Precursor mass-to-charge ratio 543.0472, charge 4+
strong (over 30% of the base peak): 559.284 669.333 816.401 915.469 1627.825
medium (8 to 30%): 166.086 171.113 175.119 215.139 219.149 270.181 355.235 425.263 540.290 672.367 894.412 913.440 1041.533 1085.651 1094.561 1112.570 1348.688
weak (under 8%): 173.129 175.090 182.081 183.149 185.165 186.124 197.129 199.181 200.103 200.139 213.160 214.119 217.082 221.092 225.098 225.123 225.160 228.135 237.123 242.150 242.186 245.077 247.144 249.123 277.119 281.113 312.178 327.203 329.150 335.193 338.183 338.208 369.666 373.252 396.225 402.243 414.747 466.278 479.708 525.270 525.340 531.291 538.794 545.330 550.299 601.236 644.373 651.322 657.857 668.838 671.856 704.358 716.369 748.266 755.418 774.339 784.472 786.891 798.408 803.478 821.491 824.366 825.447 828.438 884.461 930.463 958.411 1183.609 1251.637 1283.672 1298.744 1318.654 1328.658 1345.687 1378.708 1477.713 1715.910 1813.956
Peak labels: 166.086 is y1; 215.139 is a2; 225.123 is b2-H2O; 237.123 is y2; 338.208 is b3-H2O; 402.243 is b7-H2O^2; 538.794 is precursor-NH3^4; 786.891 is y14^2; 803.478 is b7-H2O; 821.491 is b7; 1251.637 is y11; 1348.688 is y12; 1715.910 is b15-H2O; 1813.956 is y16
Assignment: ELIKISHPSQRESLDKAAF
Posterior probability: 90%
Calculated mass: 2168.1590 Da | Precursor mass error: +0.3 ppm | Backbone bonds with an ion: 6 of 18 | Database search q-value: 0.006 | Source protein: Acetyl-CoA hydrolase (acer-1, Q18599) | Protein positions: 443-461 | Residues whose order the peaks leave open: E1-I3, K4-I5, S6-H7, S9-A17

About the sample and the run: The origin of the sample is Caenorhabditis elegans. Sample conditions: strain: syp-4::ha(ie29); gfp::cosa-1(meIs8); genotype: HA-tagged SYP-4, GFP-tagged COSA-1; material: meiotic nuclei from germline; time: young adult (48 hours after L1); medium: peptone-enriched nematode growth medium with E. coli OP50; treatment: bait: anti-HA antibody (SYP-4::HA); extract: anti-HA immunoprecipitation, in-gel digestion. For digestion, chymotrypsin was used.